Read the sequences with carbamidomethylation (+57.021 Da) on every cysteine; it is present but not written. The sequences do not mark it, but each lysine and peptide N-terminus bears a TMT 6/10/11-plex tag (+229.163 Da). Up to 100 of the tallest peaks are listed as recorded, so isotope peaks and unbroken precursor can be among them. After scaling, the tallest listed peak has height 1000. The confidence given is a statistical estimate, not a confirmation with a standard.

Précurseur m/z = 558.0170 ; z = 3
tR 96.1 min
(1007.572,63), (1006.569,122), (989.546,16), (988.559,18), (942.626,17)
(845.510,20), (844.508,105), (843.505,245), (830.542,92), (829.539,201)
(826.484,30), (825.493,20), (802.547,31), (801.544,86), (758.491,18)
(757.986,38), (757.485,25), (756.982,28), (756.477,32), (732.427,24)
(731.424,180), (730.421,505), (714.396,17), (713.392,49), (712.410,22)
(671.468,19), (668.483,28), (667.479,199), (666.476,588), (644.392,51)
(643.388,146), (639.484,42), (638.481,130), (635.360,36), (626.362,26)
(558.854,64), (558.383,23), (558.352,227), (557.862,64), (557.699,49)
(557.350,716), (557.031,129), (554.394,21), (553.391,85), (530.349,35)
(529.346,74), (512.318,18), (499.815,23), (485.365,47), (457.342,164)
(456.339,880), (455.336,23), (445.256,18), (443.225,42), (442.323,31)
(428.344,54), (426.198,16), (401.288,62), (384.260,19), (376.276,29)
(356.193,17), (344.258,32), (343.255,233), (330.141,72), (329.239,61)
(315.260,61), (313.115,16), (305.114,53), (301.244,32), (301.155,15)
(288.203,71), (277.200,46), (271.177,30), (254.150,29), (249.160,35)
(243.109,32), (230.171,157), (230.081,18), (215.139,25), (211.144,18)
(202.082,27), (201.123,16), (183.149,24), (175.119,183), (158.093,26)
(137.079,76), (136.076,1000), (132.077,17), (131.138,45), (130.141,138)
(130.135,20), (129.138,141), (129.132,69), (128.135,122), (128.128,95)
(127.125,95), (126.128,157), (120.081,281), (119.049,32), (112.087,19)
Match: LLPLYLSNQLLR
Probability correct: 99%
Formula: C76[13C]4H135N18[15N]O19; Theoretical neutral mass: 1671.0286 Da; Precursor error: +0.3 ppm; Explained intensity: 76%; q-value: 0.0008
Fragment matches: 175.119 [y1]; 288.203 [y2]; 401.288 [y3]; 529.346 [y4]; 643.388 [y5]; 730.421 [y6]; 843.505 [y7]; 1006.569 [y8]; 343.255 [b1]; 456.339 [b2]; 553.391 [b3]; 666.476 [b4]; 829.539 [b5]; 942.626 [b6]; 158.093 [y1-NH3]; 271.177 [y2-NH3]; 384.260 [y3-NH3]; 512.318 [y4-NH3]; 626.362 [y5-NH3]; 712.410 [y6-H2O]; 713.392 [y6-NH3]; 825.493 [y7-H2O]; 826.484 [y7-NH3]; 988.559 [y8-H2O]; 989.546 [y8-NH3]; 315.260 [a1]; 428.344 [a2]; 638.481 [a4]; 801.544 [a5]; 183.149 [LP-CO internal]; 201.123 [LS internal]; 202.082 [SN internal]; 211.144 [LP internal]; 243.109 [NQ internal]; 330.141 [SNQ internal]; 356.193 [NQL internal]; 443.225 [LSNQ internal]; 112.087 [imm. R-NH3]; 136.076 [imm. Y]; 230.171 [tag ion]; 126.128 [tag reporter]; 127.125 [tag reporter]; 128.128 [tag reporter]; 128.135 [tag reporter]; 129.132 [tag reporter]; 129.138 [tag reporter]; 130.135 [tag reporter]; 130.141 [tag reporter]; 131.138 [tag reporter]; 137.079 [imm. Y iso1]; 344.258 [b1 iso1]; 457.342 [b2 iso1]; 530.349 [y4 iso1]; 554.394 [b3 iso1]; 639.484 [a4 iso1]; 644.392 [y5 iso1]; 667.479 [b4 iso1]; 668.483 [b4 iso2]; 714.396 [y6-NH3 iso1]; 731.424 [y6 iso1]; 732.427 [y6 iso2]; 802.547 [a5 iso1]; 830.542 [b5 iso1]; 844.508 [y7 iso1]; 845.510 [y7 iso2]; 1007.572 [y8 iso1]

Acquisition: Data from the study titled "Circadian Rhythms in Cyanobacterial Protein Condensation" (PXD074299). The sample originates from Synechococcus elongatus PCC 7942 = FACHB-805. The sample: strain: PCC 7942; time: dusk; extract: insoluble pellet fraction. Proteolysis: trypsin. The spectra come from Orbitrap Fusion Lumos, and fragmentation was by HCD.